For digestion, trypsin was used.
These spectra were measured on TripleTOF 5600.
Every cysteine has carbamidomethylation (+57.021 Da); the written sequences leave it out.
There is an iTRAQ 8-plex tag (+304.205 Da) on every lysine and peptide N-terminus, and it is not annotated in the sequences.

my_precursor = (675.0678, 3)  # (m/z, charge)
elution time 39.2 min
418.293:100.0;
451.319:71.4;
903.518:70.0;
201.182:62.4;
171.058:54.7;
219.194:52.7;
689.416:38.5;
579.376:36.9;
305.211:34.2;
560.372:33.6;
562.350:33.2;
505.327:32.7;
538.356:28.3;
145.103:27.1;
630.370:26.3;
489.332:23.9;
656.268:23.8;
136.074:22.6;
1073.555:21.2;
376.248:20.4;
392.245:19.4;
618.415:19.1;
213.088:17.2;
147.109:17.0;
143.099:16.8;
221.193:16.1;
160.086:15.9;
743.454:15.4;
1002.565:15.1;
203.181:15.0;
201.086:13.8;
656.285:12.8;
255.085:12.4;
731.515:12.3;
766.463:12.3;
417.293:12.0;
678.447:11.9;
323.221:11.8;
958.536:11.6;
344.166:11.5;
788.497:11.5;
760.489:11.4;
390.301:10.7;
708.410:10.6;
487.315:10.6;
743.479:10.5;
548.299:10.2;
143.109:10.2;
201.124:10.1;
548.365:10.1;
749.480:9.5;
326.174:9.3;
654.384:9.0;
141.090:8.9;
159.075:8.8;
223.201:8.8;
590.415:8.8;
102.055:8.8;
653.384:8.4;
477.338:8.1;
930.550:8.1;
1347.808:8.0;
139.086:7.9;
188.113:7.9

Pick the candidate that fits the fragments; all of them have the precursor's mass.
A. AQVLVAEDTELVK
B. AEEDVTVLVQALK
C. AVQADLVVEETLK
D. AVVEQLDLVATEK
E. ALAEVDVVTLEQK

E
The number of matched b and y ions is 3 for A, 2 for B, 2 for C, 2 for D and 10 for E.

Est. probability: 0.99
Matched peaks:
- y1, 451.319
- y2, 579.376
- y3, 708.410
- b1, 376.248
- b2, 489.332
- b3, 560.372
- b4, 689.416
- b5, 788.497
- b6, 903.518
- b7, 1002.565
- y2-NH3, 562.350
- a5, 760.489
- imm E, 102.055
- cleaved tag, 305.211